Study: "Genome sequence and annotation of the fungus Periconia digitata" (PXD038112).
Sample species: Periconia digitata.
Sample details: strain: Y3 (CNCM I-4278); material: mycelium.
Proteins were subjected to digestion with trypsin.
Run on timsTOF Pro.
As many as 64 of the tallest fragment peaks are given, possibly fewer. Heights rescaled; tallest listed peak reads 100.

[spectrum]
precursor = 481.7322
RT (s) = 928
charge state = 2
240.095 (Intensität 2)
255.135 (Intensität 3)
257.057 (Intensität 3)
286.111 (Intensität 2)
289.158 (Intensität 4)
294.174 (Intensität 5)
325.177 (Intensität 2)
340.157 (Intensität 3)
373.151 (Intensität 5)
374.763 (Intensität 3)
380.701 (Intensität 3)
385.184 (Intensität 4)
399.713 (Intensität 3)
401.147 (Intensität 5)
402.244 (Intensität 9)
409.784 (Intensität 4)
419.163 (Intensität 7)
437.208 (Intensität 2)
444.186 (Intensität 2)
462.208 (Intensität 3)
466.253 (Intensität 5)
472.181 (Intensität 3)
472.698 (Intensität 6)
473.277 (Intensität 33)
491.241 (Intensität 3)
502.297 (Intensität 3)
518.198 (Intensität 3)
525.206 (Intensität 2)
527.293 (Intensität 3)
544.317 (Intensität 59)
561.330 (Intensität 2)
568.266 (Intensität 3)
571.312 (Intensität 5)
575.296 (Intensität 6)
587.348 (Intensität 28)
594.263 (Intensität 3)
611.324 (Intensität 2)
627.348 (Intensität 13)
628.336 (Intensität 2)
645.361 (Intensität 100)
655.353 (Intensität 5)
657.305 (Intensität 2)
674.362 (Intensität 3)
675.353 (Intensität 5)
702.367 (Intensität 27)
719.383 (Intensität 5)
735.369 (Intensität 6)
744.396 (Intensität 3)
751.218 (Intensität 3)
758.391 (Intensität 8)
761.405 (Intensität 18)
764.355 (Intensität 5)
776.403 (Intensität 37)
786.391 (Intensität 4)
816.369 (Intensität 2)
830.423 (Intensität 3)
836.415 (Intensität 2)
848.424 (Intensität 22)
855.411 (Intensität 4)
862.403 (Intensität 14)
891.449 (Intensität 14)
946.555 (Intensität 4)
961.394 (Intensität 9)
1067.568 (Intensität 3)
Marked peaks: y(2) 289.16, y(3) 402.24, y(4) 473.28, y(5) 544.32, y(6) 645.36, y(7) 776.40, y(8) 891.45, b(4) 419.16, y(5)-NH3 527.29, y(6)-H2O 627.35, y(6)-NH3 628.34, y(7)-H2O 758.39, y(8)-H2O++ 437.21, b(4)-H2O 401.15, b(5)-H2O 472.18
Matches:
  ADMTAALNR [very strong]
Modified residues: none; Formula: C38H67N13O14S; Theoretical neutral mass: 961.4651 Da; Mass error: -15.8 ppm; Intensity explained: 53%; Source protein: DUF2433 domain-containing protein (PDIGIT_LOCUS5062, A0A9W4XHE6); Position in protein: 579-587; Organism: Periconia digitata; Specificity: one end was not made by the enzyme; Residues the ladder does not order: N8-R9